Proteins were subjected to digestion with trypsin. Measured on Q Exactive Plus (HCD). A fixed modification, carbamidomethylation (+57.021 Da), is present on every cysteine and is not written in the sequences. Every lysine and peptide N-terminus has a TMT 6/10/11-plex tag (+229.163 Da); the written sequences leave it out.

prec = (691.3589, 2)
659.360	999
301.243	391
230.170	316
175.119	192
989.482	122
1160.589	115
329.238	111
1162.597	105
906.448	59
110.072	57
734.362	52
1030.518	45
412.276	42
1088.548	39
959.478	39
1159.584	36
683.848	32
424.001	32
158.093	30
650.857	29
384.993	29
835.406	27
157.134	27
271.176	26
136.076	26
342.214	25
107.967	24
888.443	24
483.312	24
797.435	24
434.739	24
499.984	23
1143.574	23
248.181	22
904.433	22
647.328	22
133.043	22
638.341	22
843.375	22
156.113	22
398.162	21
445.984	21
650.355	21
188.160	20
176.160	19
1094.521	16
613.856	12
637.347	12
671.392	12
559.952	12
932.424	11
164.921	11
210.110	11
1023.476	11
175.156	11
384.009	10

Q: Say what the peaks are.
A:
133.04,imm C(cam)
158.09,y1-17
175.12,y1
230.17,whole tag
271.18,y2-17
301.24,a1
329.24,b1
342.21,y3-17
412.28,b2-64
483.31,b3-64
647.33,y6
659.36,prec-64(2+)
671.39,b5-64
734.36,y7
835.41,y8
888.44,y9-18
906.45,y9
959.48,b8-64
989.48,y10-64
1023.48,b8
1030.52,b9-64
1094.52,b9

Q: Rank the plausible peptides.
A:
1. VM(ox)ATSGCAAIR 99%

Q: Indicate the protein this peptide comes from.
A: CLIP-associating protein 2 (Clasp2, Q8BRT1), residues 198 to 208.

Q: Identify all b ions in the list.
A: b1, b8 and b9.